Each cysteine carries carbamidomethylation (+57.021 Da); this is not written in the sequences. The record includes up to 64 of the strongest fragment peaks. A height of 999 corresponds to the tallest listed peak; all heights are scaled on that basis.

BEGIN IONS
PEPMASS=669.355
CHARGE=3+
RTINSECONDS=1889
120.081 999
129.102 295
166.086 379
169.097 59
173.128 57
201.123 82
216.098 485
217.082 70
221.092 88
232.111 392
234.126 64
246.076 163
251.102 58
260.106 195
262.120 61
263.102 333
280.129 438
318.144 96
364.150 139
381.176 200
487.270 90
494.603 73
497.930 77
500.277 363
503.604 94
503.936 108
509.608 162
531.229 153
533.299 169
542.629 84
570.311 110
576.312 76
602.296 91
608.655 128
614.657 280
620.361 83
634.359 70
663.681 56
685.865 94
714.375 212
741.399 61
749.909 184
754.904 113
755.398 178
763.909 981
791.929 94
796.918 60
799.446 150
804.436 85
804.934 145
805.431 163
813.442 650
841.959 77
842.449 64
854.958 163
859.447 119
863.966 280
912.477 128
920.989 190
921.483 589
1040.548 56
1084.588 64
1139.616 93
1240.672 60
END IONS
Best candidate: CVKVDRTPKGTQGVVTNF - high, 99%
Mods: only the fixed ones | Elemental formula: C86H144N26O27S | Cleavages seen: 11 of 17
Annotated peaks: immonium F 120.081; y1+ 166.086; int. VT-CO 173.128; int. VT 201.123; int. TN 216.098; a2+ 232.111; b2+ 260.106; y2-H2O+ 262.120; y2-NH3+ 263.102; y2+ 280.129; y3-NH3+ 364.150; y3+ 381.176; b4+ 487.270; b5+ 602.296; precursor-NH3+++ 663.681; b12++ 685.865; b13++ 714.375; b14-H2O++ 754.904; b14-NH3++ 755.398; b14++ 763.909; b15-H2O++ 804.436; b15-NH3++ 804.934; b15-NH3++ isotope 805.431; b15++ 813.442; b16-H2O++ 854.958; b7+ 859.447; b16++ 863.966; b17-NH3++ 912.477; b17++ 920.989; b9+ 1084.588

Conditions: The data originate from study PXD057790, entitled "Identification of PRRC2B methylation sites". Organism(s): Homo sapiens. Experimental condition: strain: HEK 293T; extract: chymotrypsin digest. Protein digestion was performed with chymotrypsin. Tandem mass spectra were obtained on Q Exactive by means of HCD fragmentation.